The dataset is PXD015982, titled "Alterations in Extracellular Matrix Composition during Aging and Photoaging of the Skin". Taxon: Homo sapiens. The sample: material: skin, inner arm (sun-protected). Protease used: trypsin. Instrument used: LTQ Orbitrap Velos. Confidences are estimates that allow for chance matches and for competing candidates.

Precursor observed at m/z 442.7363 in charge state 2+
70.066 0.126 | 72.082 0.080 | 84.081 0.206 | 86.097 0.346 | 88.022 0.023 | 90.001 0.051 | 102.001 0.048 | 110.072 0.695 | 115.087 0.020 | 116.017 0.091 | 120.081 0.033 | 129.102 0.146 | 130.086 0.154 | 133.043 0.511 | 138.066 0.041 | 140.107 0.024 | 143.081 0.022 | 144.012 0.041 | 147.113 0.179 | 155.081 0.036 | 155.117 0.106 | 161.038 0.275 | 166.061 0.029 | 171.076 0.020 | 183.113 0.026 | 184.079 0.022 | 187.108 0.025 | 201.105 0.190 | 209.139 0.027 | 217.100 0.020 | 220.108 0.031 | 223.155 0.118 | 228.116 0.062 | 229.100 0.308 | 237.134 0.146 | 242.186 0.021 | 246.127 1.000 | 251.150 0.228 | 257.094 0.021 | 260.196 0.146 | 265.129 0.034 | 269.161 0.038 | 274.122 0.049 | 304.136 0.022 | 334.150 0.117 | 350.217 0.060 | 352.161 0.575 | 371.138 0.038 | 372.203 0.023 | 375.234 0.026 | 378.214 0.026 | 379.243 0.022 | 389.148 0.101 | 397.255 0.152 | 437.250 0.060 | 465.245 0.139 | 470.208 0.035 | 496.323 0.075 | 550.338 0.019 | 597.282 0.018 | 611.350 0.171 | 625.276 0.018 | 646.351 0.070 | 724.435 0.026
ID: C(cam)IDVHLK
P(correct): 0.99
Modifications: carbamidomethylation on C1
Elemental formula: C38H65N11O11S
Intensity explained: 72%
Bonds covered: 6 of 6
From protein: Desmoplakin (DSP, P15924)
Residues: 367-373
Observed mass: 883.458 Da
Residues whose order the peaks leave open: none
Fragment ions:
147.113 y1+
260.196 y2+
397.255 y3+
496.323 y4+
611.350 y5+
724.435 y6+
274.122 b2+
389.148 b3+
625.276 b5+
129.102 y1-H2O+
130.086 y1-NH3+
242.186 y2-H2O+
379.243 y3-H2O+
371.138 b3-H2O+
470.208 b4-H2O+
304.136 b5-H2O++
133.043 a1+
246.127 a2+
597.282 a5+
209.139 VH-CO internal
223.155 HL-CO internal
237.134 VH internal
251.150 HL internal
350.217 VHL internal
352.161 DVH internal
465.245 IDVH internal
72.082 imm. V
84.081 imm. K-NH3
86.097 imm. L/I
110.072 imm. H